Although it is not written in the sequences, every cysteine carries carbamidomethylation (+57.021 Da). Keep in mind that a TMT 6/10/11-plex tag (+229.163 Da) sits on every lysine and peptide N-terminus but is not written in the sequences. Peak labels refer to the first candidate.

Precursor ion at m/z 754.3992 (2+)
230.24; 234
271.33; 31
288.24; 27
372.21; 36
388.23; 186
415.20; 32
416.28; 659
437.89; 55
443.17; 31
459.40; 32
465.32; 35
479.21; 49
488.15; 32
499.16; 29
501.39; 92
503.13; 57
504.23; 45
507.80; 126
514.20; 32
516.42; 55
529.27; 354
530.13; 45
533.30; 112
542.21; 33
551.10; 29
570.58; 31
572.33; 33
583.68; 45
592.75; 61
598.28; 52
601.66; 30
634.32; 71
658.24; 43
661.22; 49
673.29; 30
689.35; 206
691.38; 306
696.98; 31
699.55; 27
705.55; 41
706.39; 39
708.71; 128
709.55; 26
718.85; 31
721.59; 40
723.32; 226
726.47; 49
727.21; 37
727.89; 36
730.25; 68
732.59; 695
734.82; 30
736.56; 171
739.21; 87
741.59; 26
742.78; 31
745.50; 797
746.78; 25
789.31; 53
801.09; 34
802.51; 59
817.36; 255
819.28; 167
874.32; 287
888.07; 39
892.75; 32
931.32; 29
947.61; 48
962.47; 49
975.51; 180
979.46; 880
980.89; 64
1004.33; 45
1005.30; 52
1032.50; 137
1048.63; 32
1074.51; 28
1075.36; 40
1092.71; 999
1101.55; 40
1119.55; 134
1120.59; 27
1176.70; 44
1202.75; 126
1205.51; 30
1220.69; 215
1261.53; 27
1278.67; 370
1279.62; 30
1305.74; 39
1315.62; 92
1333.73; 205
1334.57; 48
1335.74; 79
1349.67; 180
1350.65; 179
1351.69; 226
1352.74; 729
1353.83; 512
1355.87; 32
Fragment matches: y2 (288.24), y3-NH3 (372.21), a1 (388.23), b1 (416.28), a2 (501.39), b2 (529.27), b2 M+1 (530.13), y5 (533.30), y6 (634.32), y7-H2O (673.29), b3 (689.35), y7 (691.38), parent-H2O++ (745.50), b4 (817.36), y8 (819.28), b5 (874.32), y9-NH3 (962.47), b6 (975.51), y9 (979.46), b7 (1032.50), y10-H2O (1074.51), y10 (1092.71), b8-H2O (1101.55), b8 (1119.55), b8 M+1 (1120.59), b9-H2O (1202.75), b9 (1220.69), b10-H2O (1315.62), b10 (1333.73), b10 M+1 (1334.57)
Ranking:
#1 WICQGTGSTLR (confidence 0.99)
Mods: only the fixed ones | Formula: C62[13C]4H107N18[15N]O19S | Calculated mass: 1506.7816 Da | Bond coverage: 10 of 10 | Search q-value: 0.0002 | From protein: X-ray repair cross-complementing protein 5 (PAPYR_2269, A0ABQ8UV38) | Residues: 383-393 | Species: Paratrimastix pyriformis | Observed mass: 1506.784 Da | Order taken from the database: none

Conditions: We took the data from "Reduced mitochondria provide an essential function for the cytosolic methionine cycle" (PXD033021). The sample comes from Paratrimastix pyriformis. Conditions of this sample: material: cells; tmt channels: differential centrifugation subcellular fractions (LOPIT). Cleaved with trypsin. Setup: Orbitrap Fusion, CID. Fragment m/z values are accurate only to about 0.5.